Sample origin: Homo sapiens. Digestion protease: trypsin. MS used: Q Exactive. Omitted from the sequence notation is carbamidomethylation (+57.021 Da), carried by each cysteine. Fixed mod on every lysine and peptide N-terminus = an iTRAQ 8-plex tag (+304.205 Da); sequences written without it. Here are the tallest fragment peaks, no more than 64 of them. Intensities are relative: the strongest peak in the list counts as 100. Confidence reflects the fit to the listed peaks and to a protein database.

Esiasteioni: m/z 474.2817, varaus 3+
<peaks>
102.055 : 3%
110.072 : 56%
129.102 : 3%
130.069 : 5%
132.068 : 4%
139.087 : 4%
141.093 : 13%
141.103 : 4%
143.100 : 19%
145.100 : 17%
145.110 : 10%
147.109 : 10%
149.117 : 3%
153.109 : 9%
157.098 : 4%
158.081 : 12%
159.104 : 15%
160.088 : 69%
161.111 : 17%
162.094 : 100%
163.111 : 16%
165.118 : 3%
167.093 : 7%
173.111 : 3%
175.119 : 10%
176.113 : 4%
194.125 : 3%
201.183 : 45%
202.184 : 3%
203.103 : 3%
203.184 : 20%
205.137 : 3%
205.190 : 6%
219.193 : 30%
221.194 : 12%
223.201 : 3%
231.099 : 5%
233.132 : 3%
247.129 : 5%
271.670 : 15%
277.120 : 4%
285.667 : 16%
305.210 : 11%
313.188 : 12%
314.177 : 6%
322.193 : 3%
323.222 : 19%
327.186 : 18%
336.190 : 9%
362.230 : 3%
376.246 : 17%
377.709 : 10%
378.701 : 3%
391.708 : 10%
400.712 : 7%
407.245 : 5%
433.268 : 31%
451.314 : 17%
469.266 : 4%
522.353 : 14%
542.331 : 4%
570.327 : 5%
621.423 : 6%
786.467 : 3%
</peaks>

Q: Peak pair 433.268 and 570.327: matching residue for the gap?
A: The peaks are 137.059 apart, matching histidine (H) with residue mass 137.059.

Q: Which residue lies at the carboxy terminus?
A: Lysine (K).

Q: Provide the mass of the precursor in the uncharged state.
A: 1419.823 Da, where the mass equals 3 times (m/z − 1.00728).

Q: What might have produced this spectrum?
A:
1. AGHTEVAK, probability 0.99

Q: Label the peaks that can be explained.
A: 451.314 = y1; 522.353 = y2; 621.423 = y3; 376.246 = b1; 433.268 = b2; 570.327 = b3; 285.667 = b3²⁺; 336.190 = b4²⁺; 400.712 = b5²⁺; 327.186 = b4-H2O²⁺; 391.708 = b5-H2O²⁺; 542.331 = a3; 102.055 = E immonium; 110.072 = H immonium; 305.210 = whole tag

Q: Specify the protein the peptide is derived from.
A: Ankyrin-1 (ANK1, P16157), residues 447 to 454.

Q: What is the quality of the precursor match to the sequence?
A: A theoretical m/z of 474.2838 puts the error at -4.4 ppm.